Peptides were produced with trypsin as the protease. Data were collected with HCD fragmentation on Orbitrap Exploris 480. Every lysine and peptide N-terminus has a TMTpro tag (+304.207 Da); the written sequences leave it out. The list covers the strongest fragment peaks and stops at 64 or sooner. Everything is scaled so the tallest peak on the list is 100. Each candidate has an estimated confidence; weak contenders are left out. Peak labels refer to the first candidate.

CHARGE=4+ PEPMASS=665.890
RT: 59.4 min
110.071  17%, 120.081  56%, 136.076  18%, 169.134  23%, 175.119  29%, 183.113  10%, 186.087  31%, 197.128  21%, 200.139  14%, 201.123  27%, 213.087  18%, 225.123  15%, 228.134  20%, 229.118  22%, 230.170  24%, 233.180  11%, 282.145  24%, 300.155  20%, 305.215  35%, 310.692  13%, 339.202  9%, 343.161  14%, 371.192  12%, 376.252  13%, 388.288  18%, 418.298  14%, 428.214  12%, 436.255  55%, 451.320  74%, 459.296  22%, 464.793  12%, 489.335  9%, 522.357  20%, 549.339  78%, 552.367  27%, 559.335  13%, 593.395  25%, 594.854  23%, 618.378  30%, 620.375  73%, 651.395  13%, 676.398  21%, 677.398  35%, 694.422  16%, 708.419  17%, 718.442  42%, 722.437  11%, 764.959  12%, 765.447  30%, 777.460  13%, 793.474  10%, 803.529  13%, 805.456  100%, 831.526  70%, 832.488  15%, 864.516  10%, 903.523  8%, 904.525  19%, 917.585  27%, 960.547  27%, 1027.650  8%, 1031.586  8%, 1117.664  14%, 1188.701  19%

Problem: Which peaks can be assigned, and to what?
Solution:
y1 +R: 175.12
y5: 917.59
y5++: 459.30
y7 +AE: 1117.66
y7++: 559.34
y8 +A: 1188.70
y8++: 594.85
y9++ +L: 651.40
y10++ +N: 708.42
y11++ +I: 764.96
b1 +M: 436.26
b2 +I: 549.34
b3 +A: 620.38
b4 +G: 677.40
b5 +Q: 805.46
b6 +V: 904.53
a5: 777.46
int DIN: 343.16
whole tag: 305.22

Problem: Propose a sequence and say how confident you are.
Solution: MIAGQVLDINLAAEPKVNR, probability 99%

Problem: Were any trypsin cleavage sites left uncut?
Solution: Missed cleavages: 1; C-terminal to K16.

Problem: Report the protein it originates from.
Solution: Heterogeneous nuclear ribonucleoproteins C1/C2 (HNRNPC, P07910), residues 74 to 92.